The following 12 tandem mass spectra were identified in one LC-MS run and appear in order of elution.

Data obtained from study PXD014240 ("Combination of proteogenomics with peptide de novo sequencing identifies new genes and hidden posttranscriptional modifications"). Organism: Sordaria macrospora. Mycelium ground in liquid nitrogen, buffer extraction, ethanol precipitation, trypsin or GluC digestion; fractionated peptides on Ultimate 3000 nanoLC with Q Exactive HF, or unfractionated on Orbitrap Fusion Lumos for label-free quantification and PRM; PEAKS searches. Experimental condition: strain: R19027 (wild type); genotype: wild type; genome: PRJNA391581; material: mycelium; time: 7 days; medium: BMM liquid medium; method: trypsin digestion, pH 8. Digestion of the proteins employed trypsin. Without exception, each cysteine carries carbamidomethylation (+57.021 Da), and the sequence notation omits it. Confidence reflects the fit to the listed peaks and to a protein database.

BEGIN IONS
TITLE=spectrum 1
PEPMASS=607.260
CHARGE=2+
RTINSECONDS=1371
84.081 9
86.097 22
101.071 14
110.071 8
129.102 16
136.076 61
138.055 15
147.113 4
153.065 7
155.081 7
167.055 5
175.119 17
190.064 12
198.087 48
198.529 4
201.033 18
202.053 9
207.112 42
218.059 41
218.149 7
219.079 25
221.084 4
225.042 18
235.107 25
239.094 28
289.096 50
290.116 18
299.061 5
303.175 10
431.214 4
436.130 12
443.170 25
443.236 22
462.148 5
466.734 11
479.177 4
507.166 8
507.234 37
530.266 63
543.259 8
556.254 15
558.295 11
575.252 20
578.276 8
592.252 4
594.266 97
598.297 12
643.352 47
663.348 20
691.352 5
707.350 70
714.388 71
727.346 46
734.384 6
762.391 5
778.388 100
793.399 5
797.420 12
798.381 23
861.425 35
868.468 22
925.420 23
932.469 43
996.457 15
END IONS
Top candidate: GCAM[+15.9949]ALSGM[+15.9949]GAR, probability 99%
Observed mass: 1212.505 Da
Order taken from the database: G1-C2, G8-M9, G10-A11
Matched peaks:
m/z 86.097: Imm-L/I
m/z 175.119: y(1)
m/z 190.064: a(2)
m/z 218.059: b(2)
m/z 289.096: b(3)
m/z 290.116: int. AM[+15.9949]A
m/z 303.175: y(3)
m/z 436.130: b(4)
m/z 443.170: b(5)-CH4SO
m/z 443.236: y(5)-CH4SO
m/z 507.166: b(5)
m/z 507.234: y(5)
m/z 530.266: y(6)-CH4SO
m/z 556.254: b(6)-CH4SO
m/z 594.266: y(6)
m/z 643.352: y(7)-CH4SO
m/z 707.350: y(7)
m/z 714.388: y(8)-CH4SO
m/z 778.388: y(8)
m/z 861.425: y(9)-CH4SO
m/z 925.420: y(9)
m/z 996.457: y(10)

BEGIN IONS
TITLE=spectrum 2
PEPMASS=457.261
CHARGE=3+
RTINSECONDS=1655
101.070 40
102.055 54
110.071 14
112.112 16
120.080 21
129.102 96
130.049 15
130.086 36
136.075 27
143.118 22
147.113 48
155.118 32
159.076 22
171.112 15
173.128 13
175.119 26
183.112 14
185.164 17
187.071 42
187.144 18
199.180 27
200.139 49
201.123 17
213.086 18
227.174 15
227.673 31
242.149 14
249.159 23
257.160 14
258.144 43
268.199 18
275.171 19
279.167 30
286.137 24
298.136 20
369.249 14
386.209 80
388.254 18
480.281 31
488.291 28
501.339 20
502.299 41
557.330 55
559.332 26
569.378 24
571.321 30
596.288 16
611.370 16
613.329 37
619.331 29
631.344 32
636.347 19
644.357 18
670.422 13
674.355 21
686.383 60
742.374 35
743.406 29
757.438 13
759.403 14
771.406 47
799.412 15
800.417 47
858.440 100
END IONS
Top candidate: AKVNAELSPAELK, probability 90%
Observed mass: 1368.761 Da
Order taken from the database: A1-K2, V3-E6, P9-L12
Matched peaks:
m/z 102.055: Imm-E
m/z 129.102: y(1)-H2O
m/z 130.086: y(1)-NH3
m/z 147.113: y(1)
m/z 183.112: b(2)-NH3
m/z 200.139: b(2)
m/z 279.167: y(5)++
m/z 557.330: y(5)
m/z 613.329: b(6)
m/z 644.357: y(6)
m/z 757.438: y(7)

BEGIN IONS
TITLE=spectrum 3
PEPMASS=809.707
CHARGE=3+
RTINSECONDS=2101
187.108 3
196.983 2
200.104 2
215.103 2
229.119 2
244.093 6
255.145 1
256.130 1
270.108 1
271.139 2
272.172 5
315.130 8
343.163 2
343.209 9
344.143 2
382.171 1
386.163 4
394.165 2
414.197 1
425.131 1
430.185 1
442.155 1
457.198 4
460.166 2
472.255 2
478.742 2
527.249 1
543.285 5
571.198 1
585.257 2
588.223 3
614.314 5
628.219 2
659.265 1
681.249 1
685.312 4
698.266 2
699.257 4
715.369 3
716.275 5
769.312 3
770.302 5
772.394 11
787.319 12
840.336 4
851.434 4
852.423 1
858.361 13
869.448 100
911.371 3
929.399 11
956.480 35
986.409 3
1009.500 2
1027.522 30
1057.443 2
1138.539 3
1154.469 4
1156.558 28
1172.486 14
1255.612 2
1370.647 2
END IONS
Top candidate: QDSEQGAAAAGADVEASPGTAAEAPR, probability 99%
Observed mass: 2426.099 Da
Order taken from the database: Q1-D2, S3-E4, G6-A7, P25-R26
Matched peaks:
m/z 187.108: int. DV-CO
m/z 200.104: int. GAA
m/z 215.103: int. DV
m/z 229.119: int. VE
m/z 244.093: b(2)
m/z 255.145: y(2)-NH3
m/z 256.130: int. ASP
m/z 271.139: int. GAAA
m/z 272.172: y(2)
m/z 315.130: int. EQG
m/z 343.163: int. GADV
m/z 343.209: y(3)
m/z 344.143: int. DVE
m/z 386.163: int. EQGA
m/z 442.155: b(4)-H2O
m/z 460.166: b(4)
m/z 472.255: y(4)
m/z 478.742: y(10)++
m/z 543.285: y(5)
m/z 571.198: b(5)-NH3
m/z 588.223: b(5)
m/z 614.314: y(6)
m/z 628.219: b(6)-NH3
m/z 698.266: b(7)-H2O
m/z 699.257: b(7)-NH3
m/z 715.369: y(7)
m/z 716.275: b(7)
m/z 769.312: b(8)-H2O
m/z 770.302: b(8)-NH3
m/z 772.394: y(8)
m/z 787.319: b(8)
m/z 840.336: b(9)-H2O
m/z 851.434: y(9)-H2O
m/z 852.423: y(9)-NH3
m/z 858.361: b(9)
m/z 869.448: y(9)
m/z 911.371: b(10)-H2O
m/z 929.399: b(10)
m/z 956.480: y(10)
m/z 986.409: b(11)
m/z 1009.500: y(11)-H2O
m/z 1027.522: y(11)
m/z 1057.443: b(12)
m/z 1138.539: y(12)-H2O
m/z 1154.469: b(13)-H2O
m/z 1156.558: y(12)
m/z 1172.486: b(13)
m/z 1255.612: y(13)
m/z 1370.647: y(14)

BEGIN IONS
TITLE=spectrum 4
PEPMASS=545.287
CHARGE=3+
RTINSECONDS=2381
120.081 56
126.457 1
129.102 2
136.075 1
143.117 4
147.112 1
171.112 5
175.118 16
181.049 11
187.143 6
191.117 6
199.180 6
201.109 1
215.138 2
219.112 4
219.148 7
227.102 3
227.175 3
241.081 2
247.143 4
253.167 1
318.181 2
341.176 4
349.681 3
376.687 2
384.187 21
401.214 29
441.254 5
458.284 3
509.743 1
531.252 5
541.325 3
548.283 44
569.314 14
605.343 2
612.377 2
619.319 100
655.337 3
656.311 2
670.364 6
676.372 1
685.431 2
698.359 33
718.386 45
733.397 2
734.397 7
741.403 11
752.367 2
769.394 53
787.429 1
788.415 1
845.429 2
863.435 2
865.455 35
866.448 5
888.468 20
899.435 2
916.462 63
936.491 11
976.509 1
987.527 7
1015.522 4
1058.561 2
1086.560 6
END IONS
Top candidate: IRGNQEAFVAFPER, probability 99%
Observed mass: 1632.839 Da
Order taken from the database: I1-N4, P12-E13
Matched peaks:
m/z 120.081: Imm-F
m/z 143.117: int. VA-CO
m/z 171.112: int. VA
m/z 175.118: y(1)
m/z 191.117: int. AF-CO
m/z 201.109: y(3)++
m/z 219.112: int. AF
m/z 219.148: int. FV-CO
m/z 227.102: int. PE
m/z 247.143: int. FV
m/z 253.167: b(2)-NH3
m/z 318.181: int. AFV
m/z 349.681: b(6)++
m/z 376.687: b(7)-NH3++
m/z 384.187: y(3)-NH3
m/z 401.214: y(3)
m/z 441.254: b(4)
m/z 531.252: y(4)-NH3
m/z 548.283: y(4)
m/z 569.314: b(5)
m/z 619.319: y(5)
m/z 670.364: a(6)
m/z 698.359: b(6)
m/z 718.386: y(6)
m/z 741.403: a(7)
m/z 752.367: b(7)-NH3
m/z 769.394: b(7)
m/z 865.455: y(7)
m/z 888.468: a(8)
m/z 899.435: b(8)-NH3
m/z 916.462: b(8)
m/z 936.491: y(8)
m/z 1015.522: b(9)
m/z 1086.560: b(10)

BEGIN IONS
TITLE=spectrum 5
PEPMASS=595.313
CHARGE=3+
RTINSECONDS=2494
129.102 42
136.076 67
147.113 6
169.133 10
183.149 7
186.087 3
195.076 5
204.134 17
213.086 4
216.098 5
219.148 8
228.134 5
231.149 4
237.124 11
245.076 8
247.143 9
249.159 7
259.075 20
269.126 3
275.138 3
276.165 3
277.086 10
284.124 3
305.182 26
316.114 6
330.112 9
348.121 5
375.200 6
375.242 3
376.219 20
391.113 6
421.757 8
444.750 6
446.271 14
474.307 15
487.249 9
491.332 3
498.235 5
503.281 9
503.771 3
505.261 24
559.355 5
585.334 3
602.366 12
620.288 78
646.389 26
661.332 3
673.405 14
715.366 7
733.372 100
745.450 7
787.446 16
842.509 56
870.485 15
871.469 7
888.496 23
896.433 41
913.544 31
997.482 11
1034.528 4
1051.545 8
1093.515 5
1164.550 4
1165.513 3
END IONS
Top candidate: KVFVQANTYLDEATGK, probability 99%
Observed mass: 1782.917 Da
Order taken from the database: K1-F3
Matched peaks:
m/z 129.102: y(1)-H2O
m/z 136.076: Imm-Y
m/z 147.113: y(1)
m/z 186.087: int. AN
m/z 204.134: y(2)
m/z 216.098: int. NT
m/z 219.148: int. VF-CO
m/z 228.134: int. VQ
m/z 245.076: int. DE
m/z 247.143: int. VF
m/z 305.182: y(3)
m/z 316.114: int. DEA
m/z 375.200: int. FVQ
m/z 375.242: b(3)
m/z 376.219: y(4)
m/z 444.750: b(8)++
m/z 474.307: b(4)
m/z 487.249: y(5)-H2O
m/z 505.261: y(5)
m/z 585.334: b(5)-NH3
m/z 602.366: b(5)
m/z 620.288: y(6)
m/z 673.405: b(6)
m/z 715.366: y(7)-H2O
m/z 733.372: y(7)
m/z 787.446: b(7)
m/z 870.485: b(8)-H2O
m/z 871.469: b(8)-NH3
m/z 888.496: b(8)
m/z 896.433: y(8)
m/z 997.482: y(9)
m/z 1034.528: b(9)-NH3
m/z 1093.515: y(10)-H2O
m/z 1164.550: y(11)-H2O
Likely co-fragmented peptide: EM[+15.9949]APVSIGITR, 2+, precursor 595.31. Ions: y(2) 276.165, b(2) 277.086, b(3) 348.121, y(4) 446.271, y(5) 559.355, y(6) 646.389, y(8) 842.509, y(9) 913.544

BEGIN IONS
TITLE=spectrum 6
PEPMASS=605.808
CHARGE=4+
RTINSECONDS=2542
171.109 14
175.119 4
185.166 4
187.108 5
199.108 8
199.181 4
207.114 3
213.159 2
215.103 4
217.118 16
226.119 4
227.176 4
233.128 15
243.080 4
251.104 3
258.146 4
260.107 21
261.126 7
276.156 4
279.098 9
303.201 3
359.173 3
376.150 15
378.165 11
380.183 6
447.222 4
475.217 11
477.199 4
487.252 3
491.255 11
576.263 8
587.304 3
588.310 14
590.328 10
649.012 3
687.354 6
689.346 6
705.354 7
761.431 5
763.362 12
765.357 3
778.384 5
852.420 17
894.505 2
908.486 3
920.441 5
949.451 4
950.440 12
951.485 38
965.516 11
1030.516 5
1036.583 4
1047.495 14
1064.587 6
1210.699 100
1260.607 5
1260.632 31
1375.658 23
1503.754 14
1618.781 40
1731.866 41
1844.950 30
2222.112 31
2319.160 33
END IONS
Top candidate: TPYDVIIDKDSPRPGQQSFEK, probability 99%
Observed mass: 2419.203 Da
Order taken from the database: Y3-D4, P12-R13, P14-F19, E20-K21
Matched peaks:
m/z 199.108: b(2)
m/z 258.146: y(2)-H2O
m/z 276.156: y(2)
m/z 376.150: int. PYD
m/z 378.165: int. YDV
m/z 475.217: int. PYDV
m/z 477.199: b(4)
m/z 576.263: b(5)
m/z 587.304: y(10)++
m/z 689.346: b(6)
m/z 920.441: y(8)
m/z 1260.632: y(11)
m/z 1375.658: y(12)
m/z 1503.754: y(13)
m/z 1618.781: y(14)
m/z 1731.866: y(15)
m/z 1844.950: y(16)
m/z 2222.112: y(19)
m/z 2319.160: y(20)
Likely co-fragmented peptide: RLASSFVFGVK, 2+, precursor 605.85. Ions: y(3) 303.201, b(7) 761.431, b(9) 965.516, b(10) 1064.587

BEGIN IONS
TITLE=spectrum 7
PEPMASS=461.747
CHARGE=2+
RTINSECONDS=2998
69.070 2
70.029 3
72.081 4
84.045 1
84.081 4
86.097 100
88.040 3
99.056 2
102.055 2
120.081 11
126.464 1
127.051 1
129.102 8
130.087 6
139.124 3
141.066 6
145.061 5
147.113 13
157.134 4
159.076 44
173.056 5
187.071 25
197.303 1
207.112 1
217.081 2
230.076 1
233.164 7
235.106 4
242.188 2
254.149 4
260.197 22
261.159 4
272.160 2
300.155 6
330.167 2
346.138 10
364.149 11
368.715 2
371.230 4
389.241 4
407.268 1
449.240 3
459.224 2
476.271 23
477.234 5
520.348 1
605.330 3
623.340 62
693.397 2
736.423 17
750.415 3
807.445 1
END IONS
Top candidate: DAIFSELK, probability 99%
Observed mass: 921.479 Da
Order taken from the database: D1-A2
Matched peaks:
m/z 84.045: Imm-E-H2O
m/z 84.081: Imm-K-NH3
m/z 86.097: Imm-L/I
m/z 88.040: a(1)
m/z 102.055: Imm-E
m/z 120.081: Imm-F
m/z 129.102: y(1)-H2O
m/z 130.087: y(1)-NH3
m/z 147.113: y(1)
m/z 159.076: a(2)
m/z 187.071: b(2)
m/z 207.112: int. FS-CO
m/z 217.081: int. SE
m/z 233.164: int. IF-CO
m/z 235.106: int. FS
m/z 242.188: y(2)-H2O
m/z 260.197: y(2)
m/z 261.159: int. IF
m/z 272.160: a(3)
m/z 300.155: b(3)
m/z 330.167: int. SEL
m/z 346.138: int. FSE-H2O
m/z 364.149: int. FSE
m/z 368.715: y(6)++
m/z 371.230: y(3)-H2O
m/z 389.241: y(3)
m/z 476.271: y(4)
m/z 477.234: int. IFSE
m/z 605.330: y(5)-H2O
m/z 623.340: y(5)
m/z 736.423: y(6)

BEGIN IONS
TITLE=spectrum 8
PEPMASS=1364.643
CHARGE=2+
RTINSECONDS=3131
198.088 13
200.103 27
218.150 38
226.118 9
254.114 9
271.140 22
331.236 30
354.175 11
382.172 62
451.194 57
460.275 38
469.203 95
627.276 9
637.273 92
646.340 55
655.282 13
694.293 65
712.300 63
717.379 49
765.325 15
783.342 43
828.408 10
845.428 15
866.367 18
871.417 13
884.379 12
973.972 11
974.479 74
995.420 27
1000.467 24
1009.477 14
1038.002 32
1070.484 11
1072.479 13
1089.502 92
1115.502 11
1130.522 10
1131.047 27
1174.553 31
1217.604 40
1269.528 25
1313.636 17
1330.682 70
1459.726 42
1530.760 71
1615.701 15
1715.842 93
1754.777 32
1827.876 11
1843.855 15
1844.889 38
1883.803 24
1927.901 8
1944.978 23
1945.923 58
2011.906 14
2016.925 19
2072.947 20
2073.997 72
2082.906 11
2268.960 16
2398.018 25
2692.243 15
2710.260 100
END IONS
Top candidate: [-17.0265]-QAAQSWGATEGQAELKDEQAGEEIAK, probability 99%
Observed mass: 2727.271 Da
Order taken from the database: Q1-A3, G11-Q12, A25-K26
Matched peaks:
m/z 200.103: int. AQ
m/z 218.150: y(2)
m/z 226.118: a(3)
m/z 254.114: b(3)
m/z 271.140: int. AAQ
m/z 331.236: y(3)
m/z 354.175: a(4)
m/z 382.172: b(4)
m/z 451.194: b(5)-H2O
m/z 460.275: y(4)
m/z 469.203: b(5)
m/z 637.273: b(6)-H2O
m/z 646.340: y(6)
m/z 655.282: b(6)
m/z 694.293: b(7)-H2O
m/z 712.300: b(7)
m/z 717.379: y(7)
m/z 765.325: b(8)-H2O
m/z 783.342: b(8)
m/z 828.408: y(8)-NH3
m/z 845.428: y(8)
m/z 866.367: b(9)-H2O
m/z 884.379: b(9)
m/z 974.479: y(9)
m/z 995.420: b(10)-H2O
m/z 1000.467: y(19)-NH3++
m/z 1070.484: b(21)++
m/z 1072.479: y(10)-NH3
m/z 1089.502: y(10)
m/z 1130.522: y(21)++
m/z 1217.604: y(11)
m/z 1269.528: b(13)
m/z 1313.636: y(12)-NH3
m/z 1330.682: y(12)
m/z 1459.726: y(13)
m/z 1530.760: y(14)
m/z 1715.842: y(16)
m/z 1754.777: b(17)
m/z 1827.876: y(17)-NH3
m/z 1844.889: y(17)
m/z 1883.803: b(18)
m/z 1927.901: y(18)-H2O
m/z 1945.923: y(18)
m/z 2011.906: b(19)
m/z 2073.997: y(20)
m/z 2082.906: b(20)
m/z 2268.960: b(22)
m/z 2398.018: b(23)

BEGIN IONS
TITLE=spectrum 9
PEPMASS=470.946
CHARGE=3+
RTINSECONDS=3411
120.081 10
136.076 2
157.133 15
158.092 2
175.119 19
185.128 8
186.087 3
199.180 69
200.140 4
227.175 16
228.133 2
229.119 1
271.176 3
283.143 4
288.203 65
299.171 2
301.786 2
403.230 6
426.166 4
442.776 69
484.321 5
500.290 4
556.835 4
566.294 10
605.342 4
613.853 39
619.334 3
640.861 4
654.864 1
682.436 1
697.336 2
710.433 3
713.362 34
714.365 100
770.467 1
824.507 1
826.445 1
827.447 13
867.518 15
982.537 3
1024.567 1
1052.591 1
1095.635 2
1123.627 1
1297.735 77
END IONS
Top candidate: IANLDPFRPLVR, probability 95%
Observed mass: 1409.816 Da
Order taken from the database: P6-R8, P9-V11
Matched peaks:
m/z 120.081: Imm-F
m/z 157.133: a(2)
m/z 158.092: y(1)-NH3
m/z 175.119: y(1)
m/z 185.128: b(2)
m/z 186.087: int. AN
m/z 200.140: int. NL-CO
m/z 228.133: int. NL
m/z 229.119: int. LD
m/z 271.176: a(3)
m/z 299.171: b(3)
m/z 442.776: y(7)++
m/z 484.321: y(4)
m/z 500.290: y(8)++
m/z 556.835: y(9)++
m/z 605.342: y(10)-NH3++
m/z 613.853: y(10)++
m/z 640.861: y(11)-NH3++
m/z 710.433: int. PFRPLV
m/z 770.467: y(6)-NH3
m/z 867.518: y(7)-NH3
m/z 982.537: y(8)-NH3
m/z 1095.635: y(9)-NH3
m/z 1297.735: y(11)
Likely co-fragmented peptide: LIFYDIR, 2+, precursor 470.27. Ions: b(2) 227.175, y(2) 288.203, y(3) 403.230, y(4) 566.294, y(5) 713.362, y(6) 826.445

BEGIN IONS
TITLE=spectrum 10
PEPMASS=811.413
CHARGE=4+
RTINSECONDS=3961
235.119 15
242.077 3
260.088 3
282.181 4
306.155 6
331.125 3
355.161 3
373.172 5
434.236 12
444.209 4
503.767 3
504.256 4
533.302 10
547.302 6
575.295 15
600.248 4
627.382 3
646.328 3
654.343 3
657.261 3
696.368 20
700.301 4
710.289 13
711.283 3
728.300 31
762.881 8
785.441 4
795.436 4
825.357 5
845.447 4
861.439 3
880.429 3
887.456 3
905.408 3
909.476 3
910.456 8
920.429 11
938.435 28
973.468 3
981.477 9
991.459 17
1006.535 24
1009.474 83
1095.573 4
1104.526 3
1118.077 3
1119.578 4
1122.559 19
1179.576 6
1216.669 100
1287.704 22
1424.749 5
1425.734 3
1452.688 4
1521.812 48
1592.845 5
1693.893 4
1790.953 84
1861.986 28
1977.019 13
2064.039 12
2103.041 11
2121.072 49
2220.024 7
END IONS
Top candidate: EFADHGAPLALGSDAPTAPHAPLPNVYVGTTR, probability 99%
Observed mass: 3241.623 Da
Order taken from the database: E1-H5, P22-L23, G29-R32
Matched peaks:
m/z 235.119: int. PH
m/z 242.077: int. GSD-H2O
m/z 260.088: int. GSD
m/z 282.181: int. APL
m/z 306.155: int. APH
m/z 331.125: int. GSDA
m/z 373.172: int. LGSD
m/z 434.236: y(4)
m/z 503.767: y(9)++
m/z 504.256: int. PTAPH
m/z 533.302: y(5)
m/z 575.295: int. PTAPHA
m/z 600.248: b(5)
m/z 657.261: b(6)
m/z 696.368: y(6)
m/z 700.301: a(7)
m/z 710.289: b(7)-H2O
m/z 728.300: b(7)
m/z 795.436: y(7)
m/z 825.357: b(8)
m/z 887.456: y(17)-NH3++
m/z 909.476: y(8)
m/z 920.429: b(9)-H2O
m/z 938.435: b(9)
m/z 981.477: a(10)
m/z 991.459: b(10)-H2O
m/z 1006.535: y(9)
m/z 1009.474: b(10)
m/z 1122.559: b(11)
m/z 1179.576: b(12)
m/z 1216.669: y(11)
m/z 1287.704: y(12)
m/z 1424.749: y(13)
m/z 1452.688: b(15)
m/z 1521.812: y(14)
m/z 1592.845: y(15)
m/z 1693.893: y(16)
m/z 1790.953: y(17)
m/z 1861.986: y(18)
m/z 1977.019: y(19)
m/z 2064.039: y(20)
m/z 2103.041: y(21)-H2O
m/z 2121.072: y(21)

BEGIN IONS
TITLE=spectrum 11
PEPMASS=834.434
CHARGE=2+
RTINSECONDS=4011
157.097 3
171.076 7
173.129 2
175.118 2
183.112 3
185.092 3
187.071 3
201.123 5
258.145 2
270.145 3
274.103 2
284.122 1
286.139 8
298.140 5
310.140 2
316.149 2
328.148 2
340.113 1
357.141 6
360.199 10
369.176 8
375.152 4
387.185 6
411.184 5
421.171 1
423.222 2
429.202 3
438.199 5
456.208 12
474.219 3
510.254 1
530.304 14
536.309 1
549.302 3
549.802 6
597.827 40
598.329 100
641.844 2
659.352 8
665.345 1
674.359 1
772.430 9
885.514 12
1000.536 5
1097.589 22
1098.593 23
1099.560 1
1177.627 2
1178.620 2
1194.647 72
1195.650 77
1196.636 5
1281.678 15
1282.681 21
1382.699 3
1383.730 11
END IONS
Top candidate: ADVTSPPDLLEGIGQR, probability 99%
Observed mass: 1666.853 Da
Order taken from the database: A1-D2, G12-I13, G14-Q15
Matched peaks:
m/z 157.097: int. SP-CO
m/z 173.129: int. VT-CO
m/z 175.118: y(1)
m/z 183.112: int. VT-H2O
m/z 185.092: int. SP
m/z 187.071: b(2)
m/z 201.123: int. VT
m/z 258.145: a(3)
m/z 286.139: b(3)
m/z 298.140: int. DVT-H2O
m/z 310.140: int. PPD
m/z 316.149: int. DVT
m/z 360.199: y(3)
m/z 369.176: b(4)-H2O
m/z 387.185: b(4)
m/z 423.222: int. PPDL
m/z 456.208: b(5)-H2O
m/z 474.219: b(5)
m/z 530.304: y(5)
m/z 536.309: int. PPDLL
m/z 549.302: y(10)++
m/z 597.827: y(11)++
m/z 659.352: y(6)
m/z 665.345: int. PPDLLE
m/z 772.430: y(7)
m/z 885.514: y(8)
m/z 1000.536: y(9)
m/z 1097.589: y(10)
m/z 1098.593: y(10) iso1
m/z 1177.627: y(11)-NH3
m/z 1178.620: y(11)-NH3 iso1
m/z 1194.647: y(11)
m/z 1195.650: y(11) iso1
m/z 1281.678: y(12)
m/z 1282.681: y(12) iso1

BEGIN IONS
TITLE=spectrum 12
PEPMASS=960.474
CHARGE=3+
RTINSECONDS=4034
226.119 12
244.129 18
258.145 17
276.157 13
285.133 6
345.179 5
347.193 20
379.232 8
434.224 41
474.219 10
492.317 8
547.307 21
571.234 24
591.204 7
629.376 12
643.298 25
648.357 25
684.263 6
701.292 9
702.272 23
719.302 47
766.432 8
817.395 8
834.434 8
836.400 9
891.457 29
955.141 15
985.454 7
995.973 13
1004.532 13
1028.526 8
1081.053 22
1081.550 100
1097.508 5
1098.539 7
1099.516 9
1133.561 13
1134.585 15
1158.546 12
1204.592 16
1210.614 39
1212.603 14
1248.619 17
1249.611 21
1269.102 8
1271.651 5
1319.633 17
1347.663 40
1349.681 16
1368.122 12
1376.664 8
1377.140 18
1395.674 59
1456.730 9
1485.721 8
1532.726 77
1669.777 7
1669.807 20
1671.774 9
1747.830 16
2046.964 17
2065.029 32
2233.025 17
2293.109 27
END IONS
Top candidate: KDTENMPPALLHHFDEIGWTLSAEK, probability 99%
Observed mass: 2878.400 Da
Order taken from the database: K1-D2, N5-M6, P7-L11, D15-E16, E24-K25
Matched peaks:
m/z 226.119: b(2)-H2O
m/z 244.129: b(2)
m/z 258.145: y(2)-H2O
m/z 276.157: y(2)
m/z 285.133: int. HF
m/z 345.179: b(3)
m/z 347.193: y(3)
m/z 379.232: int. PPAL
m/z 434.224: y(4)
m/z 474.219: b(4)
m/z 492.317: int. PPALL
m/z 547.307: y(5)
m/z 571.234: b(5)-NH3
m/z 629.376: int. PPALLH
m/z 648.357: y(6)
m/z 701.292: b(6)-H2O
m/z 702.272: b(6)-NH3
m/z 719.302: b(6)
m/z 817.395: y(7)-NH3
m/z 834.434: y(7)
m/z 891.457: y(8)
m/z 1004.532: y(9)
m/z 1081.053: y(19)++
m/z 1158.546: b(20)-NH3++
m/z 1210.614: b(11)
m/z 1248.619: y(11)
m/z 1347.663: b(12)
m/z 1395.674: y(12)
m/z 1532.726: y(13)
m/z 1669.807: y(14)